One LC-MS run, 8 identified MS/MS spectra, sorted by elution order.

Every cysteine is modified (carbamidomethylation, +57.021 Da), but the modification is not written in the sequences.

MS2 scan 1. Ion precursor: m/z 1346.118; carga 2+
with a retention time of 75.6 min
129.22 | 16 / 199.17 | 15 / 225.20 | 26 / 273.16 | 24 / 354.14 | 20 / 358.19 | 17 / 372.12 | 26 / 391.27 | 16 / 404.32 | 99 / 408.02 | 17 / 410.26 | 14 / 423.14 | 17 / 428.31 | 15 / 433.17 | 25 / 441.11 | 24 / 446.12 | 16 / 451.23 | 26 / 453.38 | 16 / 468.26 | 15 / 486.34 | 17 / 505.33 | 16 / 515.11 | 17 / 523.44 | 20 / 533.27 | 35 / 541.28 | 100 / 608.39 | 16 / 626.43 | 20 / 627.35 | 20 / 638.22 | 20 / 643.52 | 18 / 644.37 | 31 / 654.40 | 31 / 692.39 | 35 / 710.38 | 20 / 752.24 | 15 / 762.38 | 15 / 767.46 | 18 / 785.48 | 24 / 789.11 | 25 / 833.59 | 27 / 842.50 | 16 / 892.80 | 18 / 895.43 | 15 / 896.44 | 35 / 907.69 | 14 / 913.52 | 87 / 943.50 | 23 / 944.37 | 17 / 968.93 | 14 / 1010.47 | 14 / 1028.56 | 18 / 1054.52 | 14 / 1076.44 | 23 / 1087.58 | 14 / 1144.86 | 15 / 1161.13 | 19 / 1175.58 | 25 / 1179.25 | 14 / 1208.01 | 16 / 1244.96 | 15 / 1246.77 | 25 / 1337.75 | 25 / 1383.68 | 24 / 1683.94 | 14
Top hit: ELESGQYSNGDKHAFDQMLHSLGK (0.90)
PTMs: none
Theoretical neutral mass: 2690.2395 Da
Order taken from the database: E1-E3, S4-Q6, Y7-N9, G10-K12, S21-K24
Ion assignments:
m/z 225.20: b2-H2O
m/z 354.14: b3-H2O
m/z 372.12: b3
m/z 404.32: y4
m/z 541.28: y5
m/z 626.43: b6-H2O
m/z 627.35: b6-NH3
m/z 644.37: b6
m/z 654.40: y6
m/z 692.39: y12²⁺
m/z 767.46: y7-H2O
m/z 785.48: y7
m/z 833.59: y15-H2O²⁺
m/z 842.50: y15²⁺
m/z 895.43: y8-H2O
m/z 896.44: y8-NH3
m/z 913.52: y8
m/z 1010.47: y9-H2O or b18-H2O²⁺
m/z 1028.56: y9
m/z 1175.58: y10
m/z 1246.77: y11
m/z 1383.68: y12
m/z 1683.94: y15

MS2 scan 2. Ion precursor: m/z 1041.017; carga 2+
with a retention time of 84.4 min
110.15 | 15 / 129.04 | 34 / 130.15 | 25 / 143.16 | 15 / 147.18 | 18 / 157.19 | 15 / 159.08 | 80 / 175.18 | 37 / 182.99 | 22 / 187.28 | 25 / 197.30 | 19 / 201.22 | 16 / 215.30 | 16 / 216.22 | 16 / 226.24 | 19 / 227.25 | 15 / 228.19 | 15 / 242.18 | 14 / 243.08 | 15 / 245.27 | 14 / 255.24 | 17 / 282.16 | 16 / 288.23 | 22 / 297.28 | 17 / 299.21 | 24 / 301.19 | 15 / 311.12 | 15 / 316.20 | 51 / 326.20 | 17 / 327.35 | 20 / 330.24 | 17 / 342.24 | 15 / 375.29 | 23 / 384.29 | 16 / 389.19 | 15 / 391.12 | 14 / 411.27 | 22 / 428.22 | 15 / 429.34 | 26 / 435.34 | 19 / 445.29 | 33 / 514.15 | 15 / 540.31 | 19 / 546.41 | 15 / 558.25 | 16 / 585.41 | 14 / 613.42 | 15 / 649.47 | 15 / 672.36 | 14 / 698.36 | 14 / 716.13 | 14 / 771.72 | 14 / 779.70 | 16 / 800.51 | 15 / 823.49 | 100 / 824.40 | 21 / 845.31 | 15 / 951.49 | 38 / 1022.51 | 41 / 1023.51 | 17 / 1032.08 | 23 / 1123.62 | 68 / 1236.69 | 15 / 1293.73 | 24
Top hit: ELWEETGITAQPQYFIR (0.99)
PTMs: none
Theoretical neutral mass: 2080.0266 Da
Order taken from the database: E1-L2, E5-T6, P12-Y14
Ion assignments:
m/z 157.19: y1-H2O
m/z 159.08: W immonium
m/z 175.18: y1
m/z 243.08: b2
m/z 288.23: y2
m/z 411.27: b3-H2O
m/z 429.34: b3
m/z 435.34: y3
m/z 540.31: b4-H2O
m/z 558.25: b4
m/z 823.49: y6
m/z 824.40: y6 M+1
m/z 845.31: b7
m/z 951.49: y7
m/z 1022.51: y8
m/z 1023.51: y8 M+1
m/z 1032.08: parent-H2O²⁺
m/z 1123.62: y9
m/z 1236.69: y10
m/z 1293.73: y11

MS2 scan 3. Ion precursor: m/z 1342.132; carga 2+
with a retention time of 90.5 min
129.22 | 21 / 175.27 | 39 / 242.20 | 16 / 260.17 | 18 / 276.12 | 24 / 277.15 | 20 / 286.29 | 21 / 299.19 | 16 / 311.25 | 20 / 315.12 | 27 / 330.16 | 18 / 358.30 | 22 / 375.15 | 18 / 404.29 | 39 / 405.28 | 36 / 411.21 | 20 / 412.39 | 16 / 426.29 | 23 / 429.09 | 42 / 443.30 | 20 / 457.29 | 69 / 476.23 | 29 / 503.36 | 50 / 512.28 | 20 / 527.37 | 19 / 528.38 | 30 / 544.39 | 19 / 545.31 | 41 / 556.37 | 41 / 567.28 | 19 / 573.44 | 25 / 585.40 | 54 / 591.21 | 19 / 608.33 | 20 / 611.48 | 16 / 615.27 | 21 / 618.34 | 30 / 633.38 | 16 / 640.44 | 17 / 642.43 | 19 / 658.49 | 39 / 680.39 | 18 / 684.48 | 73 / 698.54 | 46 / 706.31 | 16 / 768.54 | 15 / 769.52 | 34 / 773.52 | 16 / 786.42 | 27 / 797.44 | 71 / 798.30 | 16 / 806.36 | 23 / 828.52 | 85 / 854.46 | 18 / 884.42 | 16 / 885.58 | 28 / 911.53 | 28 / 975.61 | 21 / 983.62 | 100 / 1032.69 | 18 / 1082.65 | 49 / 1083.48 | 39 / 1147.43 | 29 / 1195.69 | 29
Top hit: FEQADGGTLFLDEIGDM[Oxidation]PLDVQTR (0.99)
PTMs: oxidation on M17
Theoretical neutral mass: 2682.2483 Da
Order taken from the database: F1-E2, Q3-A4, G6-T8, L9-D16, P18-L19
Ion assignments:
m/z 175.27: y1
m/z 276.12: y2
m/z 277.15: b2
m/z 404.29: y3
m/z 476.23: b4
m/z 503.36: y4
m/z 591.21: b5
m/z 618.34: y5
m/z 806.36: b8
m/z 828.52: y7
m/z 975.61: y8

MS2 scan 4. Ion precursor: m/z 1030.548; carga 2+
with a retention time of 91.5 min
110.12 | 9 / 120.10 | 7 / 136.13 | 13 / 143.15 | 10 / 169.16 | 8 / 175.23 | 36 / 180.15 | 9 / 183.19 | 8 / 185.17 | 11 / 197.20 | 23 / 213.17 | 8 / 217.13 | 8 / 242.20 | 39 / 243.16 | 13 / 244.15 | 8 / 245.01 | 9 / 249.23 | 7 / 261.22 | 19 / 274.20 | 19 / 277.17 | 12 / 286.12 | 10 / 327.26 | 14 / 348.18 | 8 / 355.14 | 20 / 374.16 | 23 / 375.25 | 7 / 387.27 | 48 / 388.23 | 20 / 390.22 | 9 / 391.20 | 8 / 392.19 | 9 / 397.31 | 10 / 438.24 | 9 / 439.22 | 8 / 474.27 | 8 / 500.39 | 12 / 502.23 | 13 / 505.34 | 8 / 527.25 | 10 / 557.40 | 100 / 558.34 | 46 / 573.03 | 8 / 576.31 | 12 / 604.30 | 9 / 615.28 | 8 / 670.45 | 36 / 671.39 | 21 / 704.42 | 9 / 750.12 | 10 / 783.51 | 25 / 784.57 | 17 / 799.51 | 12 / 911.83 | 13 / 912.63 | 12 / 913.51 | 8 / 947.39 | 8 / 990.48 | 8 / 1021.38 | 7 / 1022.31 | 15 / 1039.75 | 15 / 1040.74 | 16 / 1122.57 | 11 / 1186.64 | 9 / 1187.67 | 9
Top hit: AAVLM[Oxidation]EDQM[Oxidation]QQLIGLLVR (0.99)
PTMs: oxidation on M5 and oxidation on M9
Theoretical neutral mass: 2059.0806 Da
Order taken from the database: E6-Q8
Ion assignments:
m/z 143.15: b2
m/z 175.23: y1
m/z 242.20: b3
m/z 274.20: y2
m/z 327.26: a4
m/z 355.14: b4
m/z 387.27: y3
m/z 474.27: a5
m/z 500.39: y4
m/z 502.23: b5
m/z 557.40: y5
m/z 558.34: y5 M+1
m/z 670.45: y6
m/z 783.51: y7
m/z 911.83: y8
m/z 1021.38: b9
m/z 1039.75: y9
m/z 1186.64: y10

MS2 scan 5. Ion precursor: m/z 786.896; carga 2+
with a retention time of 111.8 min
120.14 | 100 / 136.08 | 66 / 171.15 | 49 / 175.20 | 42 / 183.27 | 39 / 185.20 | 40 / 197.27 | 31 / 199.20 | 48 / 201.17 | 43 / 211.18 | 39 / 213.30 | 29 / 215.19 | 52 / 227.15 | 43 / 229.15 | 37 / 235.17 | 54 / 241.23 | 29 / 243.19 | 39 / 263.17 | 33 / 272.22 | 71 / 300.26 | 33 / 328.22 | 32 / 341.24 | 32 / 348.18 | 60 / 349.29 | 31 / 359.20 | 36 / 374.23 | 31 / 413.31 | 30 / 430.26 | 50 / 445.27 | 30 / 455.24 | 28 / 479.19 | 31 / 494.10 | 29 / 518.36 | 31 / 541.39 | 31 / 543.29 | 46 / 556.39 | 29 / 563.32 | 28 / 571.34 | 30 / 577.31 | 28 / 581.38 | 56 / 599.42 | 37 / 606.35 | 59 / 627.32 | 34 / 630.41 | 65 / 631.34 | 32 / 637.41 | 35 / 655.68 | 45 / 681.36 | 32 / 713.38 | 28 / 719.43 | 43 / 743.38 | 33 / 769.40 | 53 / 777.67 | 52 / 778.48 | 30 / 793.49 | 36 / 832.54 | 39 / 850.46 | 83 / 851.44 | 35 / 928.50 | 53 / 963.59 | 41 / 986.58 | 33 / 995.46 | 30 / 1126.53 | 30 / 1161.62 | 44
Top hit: FDLSDYLIHFFR (0.99)
PTMs: none
Theoretical neutral mass: 1571.7773 Da
Order taken from the database: F1-D2, S4-D5, H9-F11
Ion assignments:
m/z 136.08: Y immonium
m/z 175.20: y1
m/z 235.17: a2
m/z 263.17: b2
m/z 348.18: a3
m/z 445.27: b4-H2O
m/z 599.42: y9²⁺
m/z 606.35: y4
m/z 713.38: y11²⁺ or a6
m/z 719.43: y5
m/z 777.67: parent-H2O²⁺
m/z 832.54: y6
m/z 995.46: y7

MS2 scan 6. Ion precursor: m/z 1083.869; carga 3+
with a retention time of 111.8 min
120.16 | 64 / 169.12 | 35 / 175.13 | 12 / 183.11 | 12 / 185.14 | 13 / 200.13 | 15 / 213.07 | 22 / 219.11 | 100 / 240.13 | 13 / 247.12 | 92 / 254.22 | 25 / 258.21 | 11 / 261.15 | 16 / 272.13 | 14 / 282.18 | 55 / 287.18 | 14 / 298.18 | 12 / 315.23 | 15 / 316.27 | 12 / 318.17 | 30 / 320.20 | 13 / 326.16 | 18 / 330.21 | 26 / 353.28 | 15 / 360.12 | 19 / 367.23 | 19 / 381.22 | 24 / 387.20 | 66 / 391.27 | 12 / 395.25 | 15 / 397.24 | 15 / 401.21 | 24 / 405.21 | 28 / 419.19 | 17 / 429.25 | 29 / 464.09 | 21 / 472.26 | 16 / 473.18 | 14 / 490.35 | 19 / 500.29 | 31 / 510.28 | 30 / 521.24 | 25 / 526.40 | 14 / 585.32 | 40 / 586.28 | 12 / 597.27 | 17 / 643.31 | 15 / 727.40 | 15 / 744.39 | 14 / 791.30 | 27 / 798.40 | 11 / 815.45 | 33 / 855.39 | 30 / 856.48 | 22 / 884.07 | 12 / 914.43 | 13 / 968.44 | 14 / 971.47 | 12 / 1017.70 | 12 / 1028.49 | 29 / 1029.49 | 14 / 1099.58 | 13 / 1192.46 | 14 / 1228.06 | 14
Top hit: FVASLPALIDSIEQDGHTCNLIGNVGFM[Oxidation]SK (0.90)
PTMs: oxidation on M28
Theoretical neutral mass: 3248.5846 Da
Order taken from the database: F1-V2, L5-C19, N20-L21, N24-V25, G26-F27, M28-K30
Ion assignments:
m/z 120.16: F immonium
m/z 219.11: a2
m/z 247.12: b2
m/z 318.17: b3
m/z 381.22: y3
m/z 387.20: b4-H2O
m/z 405.21: b4
m/z 500.29: b5-H2O
m/z 510.28: y4-H2O
m/z 585.32: y5
m/z 586.28: y5 M+1
m/z 597.27: b6-H2O
m/z 798.40: y7
m/z 855.39: y8
m/z 968.44: y9
m/z 1028.49: b19²⁺

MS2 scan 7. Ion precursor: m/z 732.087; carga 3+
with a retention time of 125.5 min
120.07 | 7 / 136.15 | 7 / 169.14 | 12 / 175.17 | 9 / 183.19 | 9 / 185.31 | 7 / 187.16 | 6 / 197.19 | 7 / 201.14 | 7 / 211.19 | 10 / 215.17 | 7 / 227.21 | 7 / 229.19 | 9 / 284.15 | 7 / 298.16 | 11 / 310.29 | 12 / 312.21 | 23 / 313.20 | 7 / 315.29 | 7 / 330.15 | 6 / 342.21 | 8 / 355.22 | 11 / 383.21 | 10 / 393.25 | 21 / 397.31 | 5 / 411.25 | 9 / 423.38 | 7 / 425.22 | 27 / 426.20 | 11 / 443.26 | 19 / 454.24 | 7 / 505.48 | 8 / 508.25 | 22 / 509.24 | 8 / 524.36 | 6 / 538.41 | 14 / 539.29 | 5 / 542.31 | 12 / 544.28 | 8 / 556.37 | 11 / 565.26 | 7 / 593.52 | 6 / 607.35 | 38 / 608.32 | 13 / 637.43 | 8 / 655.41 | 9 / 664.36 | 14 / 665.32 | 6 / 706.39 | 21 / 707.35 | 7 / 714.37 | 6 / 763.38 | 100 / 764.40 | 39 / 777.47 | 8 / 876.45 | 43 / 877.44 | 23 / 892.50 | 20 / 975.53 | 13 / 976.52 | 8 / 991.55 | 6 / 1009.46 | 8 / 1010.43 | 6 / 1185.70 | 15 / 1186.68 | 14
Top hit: IDLTIVGPEAPLVIGVVDAFR (0.99)
PTMs: none
Theoretical neutral mass: 2193.2409 Da
Order taken from the database: I1-D2, G7-A10, P11-L12, A19-F20
Ion assignments:
m/z 120.07: F immonium
m/z 175.17: y1
m/z 197.19: y3²⁺
m/z 201.14: a2
m/z 211.19: b2-H2O
m/z 229.19: b2
m/z 342.21: b3
m/z 393.25: y3
m/z 425.22: b4-H2O
m/z 443.26: b4
m/z 505.48: b10²⁺
m/z 508.25: y4
m/z 509.24: y4 M+1
m/z 538.41: b5-H2O
m/z 539.29: b5-H2O M+1
m/z 556.37: b5
m/z 593.52: y11²⁺
m/z 607.35: y5
m/z 608.32: y5 M+1
m/z 637.43: b6-H2O
m/z 655.41: b6
m/z 706.39: y6
m/z 707.35: y6 M+1
m/z 763.38: y7
m/z 764.40: y7 M+1
m/z 876.45: y8
m/z 877.44: y8 M+1
m/z 892.50: b18-H2O²⁺
m/z 975.53: y9
m/z 976.52: y9 M+1
m/z 991.55: b10-H2O
m/z 1009.46: b10
m/z 1010.43: b10 M+1
m/z 1185.70: y11

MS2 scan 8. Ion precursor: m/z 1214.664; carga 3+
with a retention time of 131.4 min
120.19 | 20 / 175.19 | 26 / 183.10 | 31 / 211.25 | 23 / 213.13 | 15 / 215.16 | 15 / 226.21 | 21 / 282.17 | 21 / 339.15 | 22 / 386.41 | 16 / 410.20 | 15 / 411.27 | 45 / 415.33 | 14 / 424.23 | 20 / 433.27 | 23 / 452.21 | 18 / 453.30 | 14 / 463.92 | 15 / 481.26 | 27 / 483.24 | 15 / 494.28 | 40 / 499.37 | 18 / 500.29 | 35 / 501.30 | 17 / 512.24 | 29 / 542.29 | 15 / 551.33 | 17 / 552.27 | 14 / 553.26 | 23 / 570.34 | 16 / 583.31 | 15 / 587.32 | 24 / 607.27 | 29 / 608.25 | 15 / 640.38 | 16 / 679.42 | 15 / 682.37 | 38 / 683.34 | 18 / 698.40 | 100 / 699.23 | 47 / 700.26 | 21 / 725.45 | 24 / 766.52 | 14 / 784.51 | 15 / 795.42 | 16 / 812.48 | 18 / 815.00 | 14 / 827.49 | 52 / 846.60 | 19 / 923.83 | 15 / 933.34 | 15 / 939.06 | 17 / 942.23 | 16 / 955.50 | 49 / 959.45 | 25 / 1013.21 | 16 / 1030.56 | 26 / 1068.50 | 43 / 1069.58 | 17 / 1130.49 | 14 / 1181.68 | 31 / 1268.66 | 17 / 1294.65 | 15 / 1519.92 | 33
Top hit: ELANAAELFAVGVLPLAETVNPQLLLQEPTPLDR (0.90)
PTMs: none
Theoretical neutral mass: 3640.9716 Da
Order taken from the database: E1-A5, E7-L8, V11-N21, P22-Q23, P29-T30, P31-D33
Ion assignments:
m/z 120.19: F immonium
m/z 175.19: y1
m/z 215.16: a2
m/z 410.20: b4-H2O
m/z 411.27: b4-NH3
m/z 481.26: b5-H2O
m/z 483.24: y4-NH3
m/z 499.37: b5
m/z 500.29: y4
m/z 542.29: a6
m/z 553.26: b6-NH3
m/z 570.34: b6
m/z 583.31: y5-H2O
m/z 682.37: b7-NH3
m/z 683.34: b7-NH3 M+1
m/z 698.40: y6
m/z 699.23: y6 M+1
m/z 795.42: b8-NH3
m/z 812.48: b8
m/z 827.49: y7
m/z 955.50: y8
m/z 959.45: b9
m/z 1030.56: b10
m/z 1068.50: y9
m/z 1069.58: y9 M+1
m/z 1181.68: y10
m/z 1268.66: b13-NH3
m/z 1294.65: y11
m/z 1519.92: y13

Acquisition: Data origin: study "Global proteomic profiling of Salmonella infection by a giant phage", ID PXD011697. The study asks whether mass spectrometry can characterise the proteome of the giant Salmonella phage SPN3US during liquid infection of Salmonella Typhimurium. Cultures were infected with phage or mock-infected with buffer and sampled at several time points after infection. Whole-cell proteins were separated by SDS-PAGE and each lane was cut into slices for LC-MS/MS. Recorded for this sample: organism: Salmonella enterica serovar Typhimurium; material: cells; medium: M9CA medium with glucose. Peptides were generated by digestion with trypsin. For these measurements the instrument was Orbitrap Fusion Lumos. Fragment tolerance: 0.5 m/z.